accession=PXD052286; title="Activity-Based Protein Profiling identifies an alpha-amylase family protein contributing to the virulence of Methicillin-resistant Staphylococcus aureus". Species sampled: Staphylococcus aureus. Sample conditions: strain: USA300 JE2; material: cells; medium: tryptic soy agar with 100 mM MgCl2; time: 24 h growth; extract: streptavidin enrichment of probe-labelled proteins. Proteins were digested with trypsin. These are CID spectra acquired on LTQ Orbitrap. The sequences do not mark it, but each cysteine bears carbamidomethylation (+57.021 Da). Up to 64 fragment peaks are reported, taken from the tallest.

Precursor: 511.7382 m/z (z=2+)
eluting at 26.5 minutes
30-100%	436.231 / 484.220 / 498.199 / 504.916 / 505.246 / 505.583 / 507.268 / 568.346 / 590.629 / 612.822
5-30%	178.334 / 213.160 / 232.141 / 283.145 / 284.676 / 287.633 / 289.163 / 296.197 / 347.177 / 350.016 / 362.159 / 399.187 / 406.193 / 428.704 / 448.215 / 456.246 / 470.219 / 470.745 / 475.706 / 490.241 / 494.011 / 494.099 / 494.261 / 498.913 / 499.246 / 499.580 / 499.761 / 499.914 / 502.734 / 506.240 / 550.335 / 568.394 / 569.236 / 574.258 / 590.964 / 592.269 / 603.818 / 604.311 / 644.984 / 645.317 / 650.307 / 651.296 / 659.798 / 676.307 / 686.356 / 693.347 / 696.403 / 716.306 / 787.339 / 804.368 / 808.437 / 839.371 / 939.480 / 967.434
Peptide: EAEWAFNR (prob. 0.98)
Mods: none
Elemental formula: C46H63N13O14
Monoisotopic mass: 1021.4617 Da
Bond coverage: 4 of 7
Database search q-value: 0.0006
Protein: Putative universal stress protein SAV1710 (SAV1710, Q99TF3)
Position in protein: 16-23
Termini: one end was not made by the enzyme
Peak annotations: 289.163 [y2]; 347.177 [y5++]; 436.231 [y3]; 490.241 [y4-NH3]; 498.199 [b4-H2O]; 502.734 [precursor-H2O++]; 507.268 [y4]; 569.236 [b5-H2O]; 693.347 [y5]; 716.306 [b6-H2O]